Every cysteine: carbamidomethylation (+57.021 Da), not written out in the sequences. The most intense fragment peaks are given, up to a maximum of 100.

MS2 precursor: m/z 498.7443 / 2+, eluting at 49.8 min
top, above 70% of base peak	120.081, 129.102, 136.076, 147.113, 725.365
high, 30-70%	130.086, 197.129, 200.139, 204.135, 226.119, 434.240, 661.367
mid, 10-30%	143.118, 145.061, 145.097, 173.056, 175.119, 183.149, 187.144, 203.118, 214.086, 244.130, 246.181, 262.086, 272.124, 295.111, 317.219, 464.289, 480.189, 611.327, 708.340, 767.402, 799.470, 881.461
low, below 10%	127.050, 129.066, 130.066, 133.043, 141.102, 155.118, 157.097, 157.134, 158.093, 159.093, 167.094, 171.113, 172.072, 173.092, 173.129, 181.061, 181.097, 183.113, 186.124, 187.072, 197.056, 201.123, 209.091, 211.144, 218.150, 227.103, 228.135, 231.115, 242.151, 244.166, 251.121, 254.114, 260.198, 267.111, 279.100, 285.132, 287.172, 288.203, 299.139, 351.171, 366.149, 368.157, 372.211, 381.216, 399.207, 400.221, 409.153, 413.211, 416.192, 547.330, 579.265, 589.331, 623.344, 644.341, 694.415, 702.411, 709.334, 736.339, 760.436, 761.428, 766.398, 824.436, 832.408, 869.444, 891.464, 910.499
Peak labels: 147.113 -> y1+, 246.181 -> y2+, 317.219 -> y3+, 464.289 -> y4+, 611.327 -> y5+, 725.365 -> y6+, 824.436 -> y7+, 881.461 -> y8+, 173.056 -> b2+, 272.124 -> b3+, 129.102 -> y1-H2O+, 130.086 -> y1-NH3+, 661.367 -> y6-CH4SO+, 708.340 -> y6-NH3+, 760.436 -> y7-CH4SO+, 254.114 -> b3-H2O+, 368.157 -> b4-H2O+, 145.061 -> a2+, 244.130 -> a3+, 366.149 -> internal M[+15.9949]FA, 409.153 -> internal NM[+15.9949]F, 480.189 -> internal NM[+15.9949]FA, 120.081 -> F immonium
First choice: N[+0.9840]GVNM[+15.9949]FAVK, probability 99%
Formula: C43H69N11O14S
Monoisotopic mass: 995.4746 Da
Mass error: -0.6 ppm
Matched intensity: 43%
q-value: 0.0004

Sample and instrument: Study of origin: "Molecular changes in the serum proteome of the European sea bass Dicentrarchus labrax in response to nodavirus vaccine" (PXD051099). Biological source: Dicentrarchus labrax. Sample details: material: blood serum. The peptides result from digestion with trypsin. Run on Orbitrap Exploris 480.